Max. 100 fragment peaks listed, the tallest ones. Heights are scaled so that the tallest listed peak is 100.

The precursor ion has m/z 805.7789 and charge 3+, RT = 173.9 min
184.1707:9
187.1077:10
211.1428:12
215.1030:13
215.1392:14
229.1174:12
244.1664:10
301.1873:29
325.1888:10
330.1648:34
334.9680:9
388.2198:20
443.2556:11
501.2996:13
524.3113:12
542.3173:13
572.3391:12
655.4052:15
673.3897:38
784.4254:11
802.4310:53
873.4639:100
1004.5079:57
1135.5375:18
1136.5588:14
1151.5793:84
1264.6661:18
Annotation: 244.1664 y2 +PK, 301.1873 y3 +G, 388.2198 y4 +S, 501.2996 y5 +L, 572.3391 y6 +A, 673.3897 y7 +T, 802.4310 y8 +E, 873.4639 y9 +A, 1004.5079 y10 +M, 1151.5793 y11 +F, 1264.6661 y12 +I, 229.1174 b2 +LD, 330.1648 b3 +T, 443.2556 b4 +L, 542.3173 b5 +V, 655.4052 b6 +L, 784.4254 y8-H2O, 524.3113 b5-H2O, 211.1428 internal-PL, 215.1392 internal-TL, 325.1888 internal-NPL
Best hit: LDTLVLTANPLIFMAETALSGPK
Match confidence: 99%
Modifications: none
Molecular formula: C110H183N25O33S
Theoretical neutral mass: 2414.3131 Da
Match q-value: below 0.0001
Source protein: CD180 antigen (Cd180, Q62192)
Residues: 103-125
Species: Mus musculus
Measured neutral mass: 2414.315 Da

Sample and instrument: Taxon: Mus musculus. Sample details: material: inferior vena cava tissue; time: postoperative day 7. The protein sample was treated with trypsin for digestion. MS instrument: Q Exactive HF.